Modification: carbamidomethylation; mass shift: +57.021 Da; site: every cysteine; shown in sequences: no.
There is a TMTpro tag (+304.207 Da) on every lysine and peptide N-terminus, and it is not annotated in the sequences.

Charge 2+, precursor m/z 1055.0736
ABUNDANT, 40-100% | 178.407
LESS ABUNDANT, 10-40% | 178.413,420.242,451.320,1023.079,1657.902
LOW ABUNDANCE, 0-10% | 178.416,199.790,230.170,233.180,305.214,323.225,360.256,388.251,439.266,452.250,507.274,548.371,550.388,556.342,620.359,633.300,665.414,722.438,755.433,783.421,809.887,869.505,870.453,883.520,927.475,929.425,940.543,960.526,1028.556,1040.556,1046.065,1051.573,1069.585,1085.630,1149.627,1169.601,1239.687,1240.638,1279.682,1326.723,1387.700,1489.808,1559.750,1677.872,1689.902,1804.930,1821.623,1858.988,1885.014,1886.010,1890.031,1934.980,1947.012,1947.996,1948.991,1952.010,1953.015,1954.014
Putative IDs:
1. N[Deamidated]SIYSGLEAFGDVK	99%
Mods: deamidation on N1 | Formula: C83[13C]14H151N17[15N]4O30 | Cleavages seen: 13 of 13
Interpreted peaks:
420.242 → b(1)
451.320 → y(1)
550.388 → y(2)
305.214 → tag ion
1559.750 → b(12)
1689.902 → y(13)
1169.601 → b(8)
722.438 → y(4)
869.505 → y(5)
940.543 → y(6)
1240.638 → b(9)
1040.556 → b(7)
1046.065 → prec-H2O++
507.274 → b(2)
783.421 → b(4)
1326.723 → y(10)
1239.687 → y(9)
1069.585 → y(7)
870.453 → b(5)
1387.700 → b(10)
927.475 → b(6)
620.359 → b(3)
665.414 → y(3)
1051.573 → y(7)-H2O

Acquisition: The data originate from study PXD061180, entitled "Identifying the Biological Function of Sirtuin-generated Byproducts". The sample was obtained from Homo sapiens. The sample: strain: HCT116; material: cell lysate; extract: soluble fraction after 48-58 °C heat gradient; multiplexed treatments: water control, O-acetyl-ADP-ribose, ADP-ribose, nicotinamide, NAD, AMP (1 mM each). The peptides result from digestion with trypsin. Mass spectrometer: Orbitrap Fusion Lumos. Fragmentation method: HCD.